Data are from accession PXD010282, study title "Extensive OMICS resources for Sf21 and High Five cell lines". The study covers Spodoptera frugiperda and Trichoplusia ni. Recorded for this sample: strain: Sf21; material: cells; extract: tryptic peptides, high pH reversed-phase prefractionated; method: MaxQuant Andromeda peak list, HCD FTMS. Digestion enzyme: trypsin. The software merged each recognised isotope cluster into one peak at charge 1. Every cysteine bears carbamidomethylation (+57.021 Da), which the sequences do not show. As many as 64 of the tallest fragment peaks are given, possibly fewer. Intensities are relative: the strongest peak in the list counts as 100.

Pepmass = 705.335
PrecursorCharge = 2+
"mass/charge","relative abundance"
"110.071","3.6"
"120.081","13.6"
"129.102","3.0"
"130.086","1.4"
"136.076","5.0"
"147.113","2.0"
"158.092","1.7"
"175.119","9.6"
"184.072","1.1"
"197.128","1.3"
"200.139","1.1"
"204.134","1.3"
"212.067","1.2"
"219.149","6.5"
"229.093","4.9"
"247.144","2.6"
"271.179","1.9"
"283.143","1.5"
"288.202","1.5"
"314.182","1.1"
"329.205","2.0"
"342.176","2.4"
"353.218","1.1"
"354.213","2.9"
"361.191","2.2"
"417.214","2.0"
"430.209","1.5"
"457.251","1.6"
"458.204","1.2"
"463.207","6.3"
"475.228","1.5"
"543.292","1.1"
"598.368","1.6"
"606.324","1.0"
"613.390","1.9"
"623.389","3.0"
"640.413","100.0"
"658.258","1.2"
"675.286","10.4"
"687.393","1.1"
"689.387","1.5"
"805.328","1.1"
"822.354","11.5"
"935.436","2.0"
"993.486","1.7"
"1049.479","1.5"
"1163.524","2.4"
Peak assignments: y1 (175.119); y3 (463.207); y5 (675.286); y6 (822.354); y7 (935.436); y8 (1049.479); y9 (1163.524); b2 (247.144); b4 (475.228); y1-NH3 (158.092); y5-NH3 (658.258); y6-NH3 (805.328); b4-NH3 (458.204); a2 (219.149); int. NNI (342.176); Imm-F (120.081)
Possible sequences:
1) FVNNIFPDQCR (confidence 99%)
Mods: only the fixed ones
Formula: C62H92N18O18S
Monoisotopic mass: 1408.6558 Da
Explained intensity: 32%
Cleavages seen: 7 of 10
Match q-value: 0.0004
Order taken from the database: F1-V2, P7-D8, Q9-C10